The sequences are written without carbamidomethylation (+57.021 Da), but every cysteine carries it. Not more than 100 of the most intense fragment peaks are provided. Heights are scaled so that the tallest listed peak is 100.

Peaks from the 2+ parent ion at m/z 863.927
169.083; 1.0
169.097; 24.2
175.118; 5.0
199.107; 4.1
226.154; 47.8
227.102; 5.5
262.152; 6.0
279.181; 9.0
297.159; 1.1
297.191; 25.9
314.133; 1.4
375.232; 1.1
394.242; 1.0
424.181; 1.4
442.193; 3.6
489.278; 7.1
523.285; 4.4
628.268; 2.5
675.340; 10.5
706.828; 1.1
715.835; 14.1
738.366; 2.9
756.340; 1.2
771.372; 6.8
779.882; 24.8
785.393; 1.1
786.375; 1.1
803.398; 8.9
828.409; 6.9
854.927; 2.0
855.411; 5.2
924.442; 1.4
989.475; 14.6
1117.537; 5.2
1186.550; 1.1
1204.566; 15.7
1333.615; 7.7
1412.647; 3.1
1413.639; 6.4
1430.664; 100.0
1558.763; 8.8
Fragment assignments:
* 175.118 = y1 +R
* 262.152 = y2 +S
* 375.232 = y3 +I
* 489.278 = y4 +N
* 675.340 = y6 +GE
* 803.398 = y7 +Q
* 989.475 = y8 +W
* 1117.537 = y9 +Q
* 1204.566 = y10 +S
* 1333.615 = y11 +E
* 1430.664 = y12 +P
* 715.835 = y12(2+)
* 1558.763 = y13 +K
* 779.882 = y13(2+)
* 828.409 = y14(2+) +P
* 169.097 = b2 +AP
* 297.191 = b3 +K
* 394.242 = b4 +P
* 523.285 = b5 +E
* 785.393 = y7-H2O
* 786.375 = y7-NH3
* 1186.550 = y10-H2O
* 1412.647 = y12-H2O
* 1413.639 = y12-NH3
* 706.828 = y12-H2O(2+)
* 771.372 = y13-NH3(2+)
* 279.181 = b3-H2O
* 854.927 = prec-H2O(2+)
* 855.411 = prec-NH3(2+)
* 199.107 = internal PE-CO
* 226.154 = internal PK
* 227.102 = internal PE
* 314.133 = internal PES
* 442.193 = internal PESQ
* 628.268 = internal PESQW
Call: APKPESQWQGENISR (confidence 99%)
Theoretical neutral mass: 1725.8434 Da; Explained intensity: 98%; Order taken from the database: G10-E11

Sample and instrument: The study covers Alteromonas macleodii and Ruegeria pomeroyi DSS-3. Experimental condition: strain: DSS-3; material: cells; medium: acetate. The digesting enzyme was trypsin. Spectrometer: Orbitrap Fusion.